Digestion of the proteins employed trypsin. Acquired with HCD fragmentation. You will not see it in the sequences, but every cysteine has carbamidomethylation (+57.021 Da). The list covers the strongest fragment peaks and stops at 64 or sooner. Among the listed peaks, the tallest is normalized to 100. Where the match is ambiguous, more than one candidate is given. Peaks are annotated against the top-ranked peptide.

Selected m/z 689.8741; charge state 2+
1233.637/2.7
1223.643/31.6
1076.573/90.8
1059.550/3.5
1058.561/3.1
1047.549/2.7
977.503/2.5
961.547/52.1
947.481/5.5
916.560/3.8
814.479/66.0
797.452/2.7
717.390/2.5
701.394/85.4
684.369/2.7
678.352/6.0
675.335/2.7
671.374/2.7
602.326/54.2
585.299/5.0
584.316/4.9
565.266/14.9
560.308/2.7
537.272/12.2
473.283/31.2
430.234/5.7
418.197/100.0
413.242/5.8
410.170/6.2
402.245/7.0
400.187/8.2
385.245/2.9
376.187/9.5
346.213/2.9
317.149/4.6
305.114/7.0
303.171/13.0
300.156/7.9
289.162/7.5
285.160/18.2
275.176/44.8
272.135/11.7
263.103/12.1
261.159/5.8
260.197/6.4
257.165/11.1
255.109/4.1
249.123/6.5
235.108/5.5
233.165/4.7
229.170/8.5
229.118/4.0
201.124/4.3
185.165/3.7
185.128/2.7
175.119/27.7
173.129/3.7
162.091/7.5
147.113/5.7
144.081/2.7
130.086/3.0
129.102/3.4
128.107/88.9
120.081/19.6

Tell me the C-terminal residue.
Arginine, written R.

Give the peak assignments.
{"175.119": "y1 +R", "289.162": "y2 +N", "402.245": "y3 +I", "473.283": "y4 +A", "602.326": "y5 +E", "701.394": "y6 +V", "814.479": "y7 +L", "961.547": "y8 +F", "1076.573": "y9 +D", "1223.643": "y10 +F", "303.171": "b2 +[+42.0106]-LF", "418.197": "b3 +D", "565.266": "b4 +F", "678.352": "b5 +L", "977.503": "b8 +VEA", "272.135": "y2-17", "584.316": "y5-18", "585.299": "y5-17", "684.369": "y6-17", "797.452": "y7-17", "1058.561": "y9-18", "1059.550": "y9-17", "285.160": "b2-18", "400.187": "b3-18", "128.107": "a1", "275.176": "a2", "537.272": "a4", "185.128": "internal AI", "201.124": "internal VE-28", "229.118": "internal VE", "233.165": "internal FL-28", "235.108": "internal FD-28", "261.159": "internal FL", "263.103": "internal FD", "300.156": "internal VEA", "376.187": "internal DFL", "410.170": "internal FDF", "413.242": "internal LVEA", "120.081": "F immonium"}

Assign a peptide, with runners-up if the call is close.
[+42.0106]-LFDFLVEAINR (confidence 0.99)

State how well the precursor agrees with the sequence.
The error is +3.2 ppm relative to the theoretical m/z of 689.8719.

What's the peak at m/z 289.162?
You are looking at y2 at m/z 289.162, which corresponds to the last 2 residues (NR), charge 1+.

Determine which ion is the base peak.
mz=418.197; ion=b3; description=the first 3 residues (LFD), charge 1+